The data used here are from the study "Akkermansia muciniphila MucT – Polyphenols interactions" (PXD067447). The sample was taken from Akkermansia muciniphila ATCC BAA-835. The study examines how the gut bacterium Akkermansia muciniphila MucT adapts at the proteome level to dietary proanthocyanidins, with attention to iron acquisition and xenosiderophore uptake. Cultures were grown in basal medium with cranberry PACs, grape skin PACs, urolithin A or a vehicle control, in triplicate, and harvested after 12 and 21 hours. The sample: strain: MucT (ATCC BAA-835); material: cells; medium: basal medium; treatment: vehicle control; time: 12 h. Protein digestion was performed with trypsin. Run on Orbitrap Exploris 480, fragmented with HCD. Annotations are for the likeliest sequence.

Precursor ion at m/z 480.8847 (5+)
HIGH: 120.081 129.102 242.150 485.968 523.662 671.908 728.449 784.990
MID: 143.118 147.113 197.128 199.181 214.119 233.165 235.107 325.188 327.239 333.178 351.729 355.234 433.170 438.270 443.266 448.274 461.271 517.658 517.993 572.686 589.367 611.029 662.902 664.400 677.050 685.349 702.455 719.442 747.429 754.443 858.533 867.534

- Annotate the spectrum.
  - 147.113: y1
- 333.178: y3
- 461.271: y4
- 589.367: y5
- 197.128: y5+++
- 702.455: y6
- 351.729: y6++
- 671.908: y11++
- 448.274: y11+++
- 728.449: y12++
- 485.968: y12+++
- 784.990: y13++
- 523.662: y13+++
- 858.533: y14++
- 572.686: y14+++
- 611.029: y15+++
- 242.150: b3
- 355.234: b4
- 685.349: b7
- 129.102: y1-H2O
- 443.266: y4-H2O
- 662.902: y11-H2O++
- 719.442: y12-H2O++
- 438.270: b5-H2O
- 327.239: a4
- 120.081: immonium F

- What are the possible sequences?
  AGLLTNDFLLLRELELKKGEK - 0.99